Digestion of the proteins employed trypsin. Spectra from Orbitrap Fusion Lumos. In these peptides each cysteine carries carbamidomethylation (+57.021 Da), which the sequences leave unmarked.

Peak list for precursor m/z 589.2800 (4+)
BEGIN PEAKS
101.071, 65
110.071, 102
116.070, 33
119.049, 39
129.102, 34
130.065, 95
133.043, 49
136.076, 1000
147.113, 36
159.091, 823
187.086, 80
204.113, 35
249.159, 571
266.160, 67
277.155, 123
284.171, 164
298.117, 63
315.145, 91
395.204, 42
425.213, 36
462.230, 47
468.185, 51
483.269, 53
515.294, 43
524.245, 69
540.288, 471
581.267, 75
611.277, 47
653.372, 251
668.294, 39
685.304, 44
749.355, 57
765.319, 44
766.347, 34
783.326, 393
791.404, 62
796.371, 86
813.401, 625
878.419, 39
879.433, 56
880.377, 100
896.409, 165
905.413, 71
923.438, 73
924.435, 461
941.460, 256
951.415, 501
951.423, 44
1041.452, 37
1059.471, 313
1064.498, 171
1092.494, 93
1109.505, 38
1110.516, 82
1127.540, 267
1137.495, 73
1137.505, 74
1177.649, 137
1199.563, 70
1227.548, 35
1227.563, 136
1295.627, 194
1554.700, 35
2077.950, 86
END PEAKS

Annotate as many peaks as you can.
101.071,imm(Q)
110.071,imm(H)
129.102,y1-H2O
133.043,imm(C(cam))
136.076,imm(Y)
147.113,y1
159.091,imm(W)
249.159,a2
266.160,y2-H2O
277.155,b2
284.171,y2
315.145,WQ internal
395.204,y3-NH3
483.269,y4
540.288,y5
653.372,y6
796.371,y7-NH3
813.401,y7
924.435,y8-NH3
941.460,y8
1059.471,b10
1110.516,y9-NH3
1127.540,y9
1199.563,a12
1227.563,b12
1295.627,y11
1554.700,y14
2077.950,y19

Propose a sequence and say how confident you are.
YLSDLHASGDPAWQCIGAQHK (high, 99%)

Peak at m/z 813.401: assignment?
m/z 813.401 is assigned as y7, that is, the last 7 residues (CIGAQHK), charge 1+.

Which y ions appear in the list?
y1, y2, y4, y5, y6, y7, y8, y9, y11, y14 and y19.